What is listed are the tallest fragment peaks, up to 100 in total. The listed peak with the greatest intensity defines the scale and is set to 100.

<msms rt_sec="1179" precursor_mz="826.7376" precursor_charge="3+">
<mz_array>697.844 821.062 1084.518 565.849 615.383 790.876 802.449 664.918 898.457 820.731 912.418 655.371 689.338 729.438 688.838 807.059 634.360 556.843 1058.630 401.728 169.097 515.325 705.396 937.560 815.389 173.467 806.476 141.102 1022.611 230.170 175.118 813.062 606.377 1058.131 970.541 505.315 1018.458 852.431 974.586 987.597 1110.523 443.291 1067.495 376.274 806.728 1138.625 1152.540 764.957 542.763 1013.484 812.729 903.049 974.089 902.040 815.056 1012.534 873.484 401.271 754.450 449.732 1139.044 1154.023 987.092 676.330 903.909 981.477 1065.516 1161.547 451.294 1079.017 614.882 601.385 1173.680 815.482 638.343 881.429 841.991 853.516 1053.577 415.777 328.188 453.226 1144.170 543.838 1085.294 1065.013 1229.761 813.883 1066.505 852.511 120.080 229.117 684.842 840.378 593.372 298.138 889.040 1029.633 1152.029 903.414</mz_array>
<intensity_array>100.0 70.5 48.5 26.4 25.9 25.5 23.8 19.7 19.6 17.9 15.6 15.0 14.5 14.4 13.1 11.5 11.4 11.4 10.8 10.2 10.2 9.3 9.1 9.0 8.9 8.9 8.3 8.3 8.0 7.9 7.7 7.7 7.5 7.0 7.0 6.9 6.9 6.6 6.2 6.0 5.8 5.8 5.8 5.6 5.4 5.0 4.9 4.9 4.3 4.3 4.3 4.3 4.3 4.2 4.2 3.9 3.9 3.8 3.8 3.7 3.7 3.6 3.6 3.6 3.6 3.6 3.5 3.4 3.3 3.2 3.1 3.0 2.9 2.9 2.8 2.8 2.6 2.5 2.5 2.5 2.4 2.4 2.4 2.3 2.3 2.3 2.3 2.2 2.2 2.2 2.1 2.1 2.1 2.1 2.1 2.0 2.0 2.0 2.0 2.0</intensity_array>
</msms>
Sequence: (tmt)-GRPDQDADQREESALQMFR, probability 99%
Mods: a TMT 6/10/11-plex tag on the N-terminus
Precursor error: -0.4 ppm
Cleavages seen: 10 of 18
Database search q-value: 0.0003
Protein: Actin-related protein 2/3 complex subunit (CTHT_0054040, G0SBL8)
Residues: 287-305
Protein's organism: Chaetomium thermophilum
Peak labels: 697.844: y11²⁺; 821.062: precursor-NH3³⁺; 1084.518: b8; 790.876: y13²⁺; 898.457: b6; 820.731: precursor-H2O³⁺; 912.418: y15²⁺; 655.371: b4; 689.338: y11-NH3²⁺; 688.838: y11-H2O²⁺; 230.170: tag ion; 175.118: y1; 1018.458: y17²⁺; 852.431: y7; 1110.523: y9; 443.291: b2; 1067.495: b8-NH3; 1152.540: b18²⁺; 542.763: b8²⁺; 1013.484: b16²⁺; 449.732: b6²⁺; 676.330: b10-NH3²⁺; 903.909: y15-NH3²⁺; 981.477: y8; 1079.017: b17²⁺; 638.343: b4-NH3; 881.429: b6-NH3; 328.188: b4²⁺; 453.226: y3; 813.883: b12²⁺; 1066.505: b8-H2O; 120.080: imm F; 684.842: b10²⁺; 903.414: y15-H2O²⁺

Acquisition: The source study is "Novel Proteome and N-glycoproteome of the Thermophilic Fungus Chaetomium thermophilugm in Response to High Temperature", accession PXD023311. The origin of the sample is Thermochaetoides thermophila. Conditions of this sample: strain: CGMCC 3.17990; material: mycelium; medium: CCM medium; time: 3 days growth; temperature: 30, 50 and 55 °C mixed in one TMT set; fraction: 7. Digested with trypsin. For these measurements the instrument was Q Exactive Plus and fragmentation was done by HCD.